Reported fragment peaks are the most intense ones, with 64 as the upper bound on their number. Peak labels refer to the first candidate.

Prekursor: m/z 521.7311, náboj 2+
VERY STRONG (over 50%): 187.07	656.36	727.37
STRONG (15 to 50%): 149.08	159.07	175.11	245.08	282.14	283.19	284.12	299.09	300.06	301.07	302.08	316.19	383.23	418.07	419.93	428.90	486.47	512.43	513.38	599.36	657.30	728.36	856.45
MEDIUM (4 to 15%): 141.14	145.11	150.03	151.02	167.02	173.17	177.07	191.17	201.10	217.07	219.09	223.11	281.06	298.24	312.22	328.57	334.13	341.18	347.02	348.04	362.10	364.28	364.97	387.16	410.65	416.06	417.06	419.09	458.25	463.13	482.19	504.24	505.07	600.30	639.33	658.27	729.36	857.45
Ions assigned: 175.11 y1 +R, 312.22 y2 +H, 383.23 y3 +A, 512.43 y4 +E, 599.36 y5 +S, 656.36 y6 +G, 727.37 y7 +A, 364.28 y7^2+, 856.45 y8 +E, 428.90 y8^2+, 486.47 y9^2+ +D, 187.07 b2 +AD, 316.19 b3 +E, 387.16 b4 +A, 639.33 y6-17, 419.93 y8-18^2+, 298.24 b3-18, 159.07 a2, 600.30 y5 isotope, 657.30 y6 isotope, 728.36 y7 isotope, 857.45 y8 isotope
Peptide: ADEAGSEAHR (prob. 0.99)
Monoisotopic mass: 1041.4476 Da
Mass error: +0.1 ppm
Matched intensity: 54%
Cleavages seen: 9 of 9
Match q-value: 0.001
Precursor neutral mass: 1041.448 Da

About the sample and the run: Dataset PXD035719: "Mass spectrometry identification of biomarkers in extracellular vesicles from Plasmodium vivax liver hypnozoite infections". Sample conditions: material: plasma extracellular vesicles. Proteolysis was carried out with trypsin. These are HCD spectra acquired on Orbitrap Fusion Lumos. Expect fragment mass errors of up to 0.5 m/z.